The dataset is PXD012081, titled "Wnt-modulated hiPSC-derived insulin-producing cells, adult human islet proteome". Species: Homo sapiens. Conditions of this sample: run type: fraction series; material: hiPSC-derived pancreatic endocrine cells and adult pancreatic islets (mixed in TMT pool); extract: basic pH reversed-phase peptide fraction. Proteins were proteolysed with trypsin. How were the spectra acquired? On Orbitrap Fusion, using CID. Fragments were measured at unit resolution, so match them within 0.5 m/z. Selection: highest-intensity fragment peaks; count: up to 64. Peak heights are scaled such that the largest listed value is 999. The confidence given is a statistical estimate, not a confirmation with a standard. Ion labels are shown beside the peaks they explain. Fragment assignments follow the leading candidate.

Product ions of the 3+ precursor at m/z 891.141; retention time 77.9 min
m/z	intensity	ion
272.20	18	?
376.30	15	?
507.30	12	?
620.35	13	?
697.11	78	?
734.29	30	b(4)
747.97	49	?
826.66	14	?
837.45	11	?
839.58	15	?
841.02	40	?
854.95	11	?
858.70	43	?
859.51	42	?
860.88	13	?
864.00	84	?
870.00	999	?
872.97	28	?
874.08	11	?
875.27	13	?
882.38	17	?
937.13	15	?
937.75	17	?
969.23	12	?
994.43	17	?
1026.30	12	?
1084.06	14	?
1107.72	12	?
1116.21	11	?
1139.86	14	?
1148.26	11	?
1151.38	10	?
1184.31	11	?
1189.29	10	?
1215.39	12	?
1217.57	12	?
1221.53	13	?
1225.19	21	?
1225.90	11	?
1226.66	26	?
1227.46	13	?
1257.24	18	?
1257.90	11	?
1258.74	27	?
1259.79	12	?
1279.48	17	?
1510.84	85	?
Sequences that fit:
#1 [+229.1629]-YNINPVSM[+15.9949]DIC[+57.0215]K[+229.1629]QEEK[+229.1629]	strong, 90%
Modified residues: a TMT 6/10/11-plex tag on the N-terminus, oxidation on M8, carbamidomethylation on C11, a TMT 6/10/11-plex tag on K12 and a TMT 6/10/11-plex tag on K16; Chemical formula: C107[13C]12H194N25[15N]3O36S2; Intensity explained: 2%; Bond coverage: 1 of 15; Protein: Alpha-aminoadipic semialdehyde synthase, mitochondrial (AASS, Q9UDR5); Species: Homo sapiens